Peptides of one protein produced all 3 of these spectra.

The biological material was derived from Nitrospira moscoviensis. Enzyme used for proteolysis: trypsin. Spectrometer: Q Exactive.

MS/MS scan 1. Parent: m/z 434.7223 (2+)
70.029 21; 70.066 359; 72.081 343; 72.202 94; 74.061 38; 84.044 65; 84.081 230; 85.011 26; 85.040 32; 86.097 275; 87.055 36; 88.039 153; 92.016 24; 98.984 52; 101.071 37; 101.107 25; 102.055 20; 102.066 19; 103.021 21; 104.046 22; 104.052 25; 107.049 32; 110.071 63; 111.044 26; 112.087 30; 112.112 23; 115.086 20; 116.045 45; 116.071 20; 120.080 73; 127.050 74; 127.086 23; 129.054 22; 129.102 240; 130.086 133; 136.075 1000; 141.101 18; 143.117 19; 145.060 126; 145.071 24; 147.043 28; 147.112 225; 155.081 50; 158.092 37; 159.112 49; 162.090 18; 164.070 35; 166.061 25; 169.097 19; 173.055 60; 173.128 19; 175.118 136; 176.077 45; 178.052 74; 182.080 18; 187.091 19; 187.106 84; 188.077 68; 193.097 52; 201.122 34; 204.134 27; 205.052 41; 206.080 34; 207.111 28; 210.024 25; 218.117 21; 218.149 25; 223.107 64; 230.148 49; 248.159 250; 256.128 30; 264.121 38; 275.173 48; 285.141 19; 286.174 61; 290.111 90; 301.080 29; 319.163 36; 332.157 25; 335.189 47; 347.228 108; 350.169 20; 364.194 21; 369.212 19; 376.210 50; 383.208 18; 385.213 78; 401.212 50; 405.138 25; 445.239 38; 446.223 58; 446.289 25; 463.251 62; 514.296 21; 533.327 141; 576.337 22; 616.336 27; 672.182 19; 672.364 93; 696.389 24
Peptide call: DGYSVVTK
Certainty: confident
Alternative assignments: n/a
Peaks accounted for: immonium Y at 136.075; immonium V at 72.081; y2 at 248.159; y1-H2O at 129.102; immonium K-NH3 at 84.081; y1 at 147.112; a1 at 88.039; y5 at 533.327; y1-NH3 at 130.086; a2 at 145.060; y3 at 347.228; internal SVV at 286.174; b2 at 173.055; y2-H2O at 230.148; immonium T at 74.061; b4-H2O at 405.138; internal YSV-H2O at 332.157; immonium K at 101.107; y6 at 696.389; internal YSV at 350.169

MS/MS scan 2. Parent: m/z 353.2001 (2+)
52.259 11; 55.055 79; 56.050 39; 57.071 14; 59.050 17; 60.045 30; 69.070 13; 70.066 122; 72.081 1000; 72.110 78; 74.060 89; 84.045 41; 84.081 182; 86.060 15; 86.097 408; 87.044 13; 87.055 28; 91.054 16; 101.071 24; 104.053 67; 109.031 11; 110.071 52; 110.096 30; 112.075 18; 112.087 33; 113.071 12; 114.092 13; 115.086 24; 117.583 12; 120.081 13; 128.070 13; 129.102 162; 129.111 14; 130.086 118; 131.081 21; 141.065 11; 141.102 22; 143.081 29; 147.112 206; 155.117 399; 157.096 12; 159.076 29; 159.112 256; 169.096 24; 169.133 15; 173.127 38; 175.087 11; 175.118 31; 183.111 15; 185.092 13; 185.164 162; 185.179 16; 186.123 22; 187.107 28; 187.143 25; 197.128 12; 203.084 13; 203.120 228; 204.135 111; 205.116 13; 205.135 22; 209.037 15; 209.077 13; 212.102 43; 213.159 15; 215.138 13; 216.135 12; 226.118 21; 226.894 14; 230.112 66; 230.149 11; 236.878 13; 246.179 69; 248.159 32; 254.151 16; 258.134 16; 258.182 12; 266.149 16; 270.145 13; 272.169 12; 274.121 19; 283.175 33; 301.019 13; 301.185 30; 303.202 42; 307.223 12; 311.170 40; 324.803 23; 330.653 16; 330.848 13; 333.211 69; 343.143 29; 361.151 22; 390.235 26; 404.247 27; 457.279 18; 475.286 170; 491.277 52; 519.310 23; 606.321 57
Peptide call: VMAASVK
Certainty: confident
Alternative assignments: n/a
Peaks accounted for: immonium V at 72.081; a2 at 203.120; y1 at 147.112; immonium K-NH3 at 84.081; y5 at 475.286; y1-H2O at 129.102; y1-NH3 at 130.086; y2 at 246.179; y3 at 333.211; immonium M at 104.053; internal AAS at 230.112; y6 at 606.321; internal AAS-H2O at 212.102; immonium S at 60.045; y4 at 404.247; internal MAAS at 361.151; internal MAA at 274.121; y5-H2O at 457.279

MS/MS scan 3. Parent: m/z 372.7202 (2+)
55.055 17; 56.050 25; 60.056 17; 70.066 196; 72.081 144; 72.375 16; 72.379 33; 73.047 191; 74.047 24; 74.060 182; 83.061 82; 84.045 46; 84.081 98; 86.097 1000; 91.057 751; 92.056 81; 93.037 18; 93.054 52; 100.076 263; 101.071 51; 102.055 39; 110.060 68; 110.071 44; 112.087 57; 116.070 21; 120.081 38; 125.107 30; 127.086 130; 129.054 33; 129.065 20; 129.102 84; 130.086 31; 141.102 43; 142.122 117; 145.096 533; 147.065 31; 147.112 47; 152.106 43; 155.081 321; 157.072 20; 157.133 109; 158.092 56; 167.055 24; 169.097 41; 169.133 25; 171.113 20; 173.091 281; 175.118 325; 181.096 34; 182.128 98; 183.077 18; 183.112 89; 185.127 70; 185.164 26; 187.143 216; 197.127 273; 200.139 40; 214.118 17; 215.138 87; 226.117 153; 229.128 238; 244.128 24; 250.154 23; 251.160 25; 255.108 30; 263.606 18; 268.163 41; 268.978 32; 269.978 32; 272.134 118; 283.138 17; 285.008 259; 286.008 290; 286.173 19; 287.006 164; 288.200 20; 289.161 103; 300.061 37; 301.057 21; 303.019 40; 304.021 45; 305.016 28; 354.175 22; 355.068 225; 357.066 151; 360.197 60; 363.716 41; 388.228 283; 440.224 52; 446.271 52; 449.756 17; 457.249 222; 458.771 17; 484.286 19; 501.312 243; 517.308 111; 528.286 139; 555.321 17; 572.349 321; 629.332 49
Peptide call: ATALVNR
Certainty: probable
Alternative assignments: n/a
Peaks accounted for: immonium L/I at 86.097; a2 at 145.096; y1 at 175.118; b2-H2O at 155.081; y5 at 572.349; y3 at 388.228; b2 at 173.091; y4 at 501.312; immonium T at 74.060; b3-H2O at 226.117; immonium V at 72.081; y2-NH3 at 272.134; y2 at 289.161; immonium R-NH3 at 112.087; y1-NH3 at 158.092; precursor-H2O(2+) at 363.716; y4(2+) at 251.160; b3 at 244.128; y4-NH3 at 484.286; y5-NH3 at 555.321
Likely co-fragmented peptide: LTAPANR, charge 2, m/z 371.71; its peaks: b2 at 215.138; b3 at 286.173; y3 at 360.197; y4 at 457.249; y5 at 528.286; y6 at 629.332

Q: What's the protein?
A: Putative Universal stress protein (NITMOv2_3861, A0A0K2GH07).

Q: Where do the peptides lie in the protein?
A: VMAASVK (56-62), ATALVNR (220-226), DGYSVVTK (234-241).

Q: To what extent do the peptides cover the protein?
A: 22 of its 299 residues (7%).